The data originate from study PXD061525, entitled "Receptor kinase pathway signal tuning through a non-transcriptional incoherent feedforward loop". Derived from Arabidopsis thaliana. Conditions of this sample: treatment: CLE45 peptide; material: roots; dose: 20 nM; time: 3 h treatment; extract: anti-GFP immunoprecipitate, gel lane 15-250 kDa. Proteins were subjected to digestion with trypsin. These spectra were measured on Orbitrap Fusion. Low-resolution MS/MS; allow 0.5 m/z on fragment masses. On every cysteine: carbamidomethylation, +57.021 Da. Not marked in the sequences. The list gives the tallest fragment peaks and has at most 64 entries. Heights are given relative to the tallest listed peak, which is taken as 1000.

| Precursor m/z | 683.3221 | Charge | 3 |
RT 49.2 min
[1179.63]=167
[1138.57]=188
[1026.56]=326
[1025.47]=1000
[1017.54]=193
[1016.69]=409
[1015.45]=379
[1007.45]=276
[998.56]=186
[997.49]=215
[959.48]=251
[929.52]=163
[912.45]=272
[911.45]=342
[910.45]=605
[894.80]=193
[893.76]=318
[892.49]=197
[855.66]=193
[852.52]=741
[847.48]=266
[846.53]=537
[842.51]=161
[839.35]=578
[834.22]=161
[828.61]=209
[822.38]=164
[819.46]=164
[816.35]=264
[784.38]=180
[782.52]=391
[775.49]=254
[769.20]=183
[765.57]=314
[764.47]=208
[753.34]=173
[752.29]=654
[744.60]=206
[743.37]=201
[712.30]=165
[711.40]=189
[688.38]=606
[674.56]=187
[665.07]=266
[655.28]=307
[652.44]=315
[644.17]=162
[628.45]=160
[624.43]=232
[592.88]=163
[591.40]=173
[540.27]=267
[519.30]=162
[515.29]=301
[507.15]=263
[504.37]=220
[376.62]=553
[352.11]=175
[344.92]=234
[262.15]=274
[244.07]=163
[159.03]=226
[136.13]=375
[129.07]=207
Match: GGFMEFDKLIASPDM[+15.9949]M[+15.9949]VK, 0.99
Theoretical neutral mass: 2046.9465 Da | Mass error: -1.0 ppm | Intensity explained: 41% | Cleavages seen: 8 of 17 | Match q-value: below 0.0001 | Precursor neutral mass: 2046.944 Da | Residues whose order the peaks leave open: G1-F3, M4-D7, K8-L9, M15-K18
Peak assignments: 129.07 -> y1-H2O, 244.07 -> b3-H2O, 262.15 -> b3, 376.62 -> y6(2+), 540.27 -> y4, 655.28 -> y5, 688.38 -> b13-H2O(2+), 752.29 -> y6, 753.34 -> y6 M+1, 784.38 -> b7, 819.46 -> b15-H2O(2+) or y14-H2O(2+), 822.38 -> y7-NH3, 828.61 -> y14(2+) or b15(2+), 839.35 -> y7, 893.76 -> y15(2+), 910.45 -> y8, 911.45 -> y8 M+1, 1007.45 -> b9-H2O, 1025.47 -> b9, 1026.56 -> b9 M+1, 1138.57 -> b10